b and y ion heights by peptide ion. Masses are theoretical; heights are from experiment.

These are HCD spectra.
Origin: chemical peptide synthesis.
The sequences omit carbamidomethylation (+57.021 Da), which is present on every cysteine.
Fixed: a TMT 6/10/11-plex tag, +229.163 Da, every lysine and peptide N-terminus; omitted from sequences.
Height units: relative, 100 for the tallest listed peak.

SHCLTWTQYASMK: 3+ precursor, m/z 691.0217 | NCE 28
```
307.650 [10] = b3(2+)
364.192 [10] = b4(2+)
376.276 [46] = y1
414.715 [29] = b5(2+)
454.261 [6] = b2
507.316 [31] = y2
507.755 [19] = b6(2+)
558.279 [22] = b7(2+)
594.348 [78] = y3
614.292 [17] = b3
622.308 [71] = b8(2+)
665.385 [100] = y4
703.840 [38] = b9(2+)
727.376 [18] = b4
739.358 [15] = b10(2+)
782.874 [11] = b11(2+)
828.449 [88] = y5
956.507 [24] = y6
1014.503 [12] = b6
1057.555 [17] = y7
1115.551 [10] = b7
1243.609 [83] = b8
```

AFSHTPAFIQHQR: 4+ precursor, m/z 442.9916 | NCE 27
```
175.119 [9] = y1
220.622 [12] = y3(2+)
284.651 [2] = y4(2+)
301.207 [4] = b1
303.178 [23] = y2
332.851 [14] = y8(3+)
336.687 [56] = b4(2+)
341.193 [5] = y5(2+)
366.533 [3] = y9(3+)
387.211 [64] = b5(2+)
412.220 [4] = y10(3+)
414.727 [15] = y6(2+)
435.737 [2] = b6(2+)
440.236 [62] = y3
448.276 [13] = b2
450.246 [16] = y7(2+)
471.256 [33] = b7(2+)
489.596 [1] = b11(3+)
490.253 [10] = y12(3+)
498.772 [100] = y8(2+)
532.282 [3] = b12(3+)
535.308 [44] = b3
544.790 [29] = b8(2+)
549.296 [20] = y9(2+)
568.295 [40] = y4
601.332 [8] = b9(2+)
665.361 [3] = b10(2+)
672.367 [8] = b4
681.379 [13] = y5
773.414 [8] = b5
828.448 [14] = y6
899.485 [7] = y7
```

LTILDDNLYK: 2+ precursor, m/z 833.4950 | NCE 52
```
343.254 [100] = b1
376.276 [23] = y1
444.302 [73] = b2
539.339 [9] = y2
557.386 [14] = b3
652.423 [2] = y3
670.470 [3] = b4
766.466 [1] = y4
785.497 [5] = b5
900.524 [6] = b6
1014.567 [1] = b7
```